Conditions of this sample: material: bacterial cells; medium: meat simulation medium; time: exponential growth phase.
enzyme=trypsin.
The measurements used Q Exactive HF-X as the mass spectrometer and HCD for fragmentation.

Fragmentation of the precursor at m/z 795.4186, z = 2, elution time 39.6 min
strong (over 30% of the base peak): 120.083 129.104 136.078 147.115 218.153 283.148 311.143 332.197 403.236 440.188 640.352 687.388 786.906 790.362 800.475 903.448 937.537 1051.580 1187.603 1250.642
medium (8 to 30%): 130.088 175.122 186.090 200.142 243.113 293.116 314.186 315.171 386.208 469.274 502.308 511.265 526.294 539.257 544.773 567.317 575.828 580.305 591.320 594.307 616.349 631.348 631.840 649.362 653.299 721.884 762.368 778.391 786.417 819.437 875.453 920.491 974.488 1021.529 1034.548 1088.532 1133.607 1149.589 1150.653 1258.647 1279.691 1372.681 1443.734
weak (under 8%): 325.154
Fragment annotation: 147.115 [y1], 218.153 [y2], 332.197 [y3], 403.236 [y4], 502.308 [y5], 616.349 [y6], 687.388 [y7], 800.475 [y8], 937.537 [y9], 469.274 [y9(2+)], 1051.580 [y10], 526.294 [y10(2+)], 1150.653 [y11], 575.828 [y11(2+)], 1279.691 [y12], 640.352 [y12(2+)], 721.884 [y13(2+)], 311.143 [b2], 440.188 [b3], 539.257 [b4], 653.299 [b5], 790.362 [b6], 903.448 [b7], 974.488 [b8], 1088.532 [b9], 544.773 [b9(2+)], 1187.603 [b10], 594.307 [b10(2+)], 1258.647 [b11], 1372.681 [b12], 1443.734 [b13], 129.104 [y1-18], 130.088 [y1-17], 200.142 [y2-18], 314.186 [y3-18], 315.171 [y3-17], 386.208 [y4-17], 1034.548 [y10-17], 567.317 [y11-17(2+)], 631.348 [y12-18(2+)], 631.840 [y12-17(2+)], 283.148 [a2], 511.265 [a4], 762.368 [a6], 875.453 [a7], 786.417 [p-18(2+)], 786.906 [p-17(2+)], 293.116 [YE internal], 120.083 [Imm-F], 136.078 [Imm-Y]
Proposed sequence: FYEVNHIANVANAK
Estimated confidence: firm
Competing matches: none
Mods: none | Precursor error: +14.4 ppm | Matched intensity: 88% | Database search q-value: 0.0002 | Residues the ladder does not order: none
Likely interfering peptide: GQGVTQTTLDTTVDR (2+), giving 175.122 [y1], 186.090 [b2], 243.113 [b3], 591.320 [y5], 819.437 [y7], 1021.529 [y9], 1149.589 [y10], 1250.642 [y11]